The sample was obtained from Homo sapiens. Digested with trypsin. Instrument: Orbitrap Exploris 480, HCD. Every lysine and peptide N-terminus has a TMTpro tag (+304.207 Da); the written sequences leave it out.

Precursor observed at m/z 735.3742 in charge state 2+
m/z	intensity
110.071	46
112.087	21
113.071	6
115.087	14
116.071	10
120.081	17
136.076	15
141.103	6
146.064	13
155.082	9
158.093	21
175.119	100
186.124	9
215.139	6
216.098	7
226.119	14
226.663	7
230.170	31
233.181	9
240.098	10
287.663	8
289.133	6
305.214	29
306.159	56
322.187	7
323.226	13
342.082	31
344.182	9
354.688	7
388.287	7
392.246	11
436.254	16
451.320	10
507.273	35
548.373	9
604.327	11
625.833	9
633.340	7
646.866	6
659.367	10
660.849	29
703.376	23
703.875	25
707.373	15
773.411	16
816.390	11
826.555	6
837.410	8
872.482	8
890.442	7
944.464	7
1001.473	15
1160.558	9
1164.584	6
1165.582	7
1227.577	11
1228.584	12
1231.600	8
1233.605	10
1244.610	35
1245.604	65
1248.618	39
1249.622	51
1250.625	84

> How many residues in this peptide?
Residue count: 9.

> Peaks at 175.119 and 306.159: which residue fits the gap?
Here the gap is 131.040, a match for methionine (M) with its residue mass of 131.040.

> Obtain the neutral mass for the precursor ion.
Subtract 1.00728 from the m/z and multiply the result by 2: 1468.734 Da.

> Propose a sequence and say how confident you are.
- M[+15.9949]QQEVVEMR (confidence 0.99)

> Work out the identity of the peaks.
y1 (175.119); y2 (306.159); whole tag (305.214); precursor-CH4SO++ isotope (703.875); precursor-CH4SO++ (703.376); immonium R-NH3 (112.087); y1-NH3 (158.093); b4-CH4SO (773.411); y8-NH3 (1001.473); b4 (837.410); b5-CH4SO (872.482); b7 isotope (1165.582); y5 (633.340); y7 (890.442); y2-NH3 (289.133); b7 (1164.584)

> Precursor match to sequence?
Calculated m/z: 735.3742; error: 0.0 ppm.

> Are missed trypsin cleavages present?
The peptide contains none.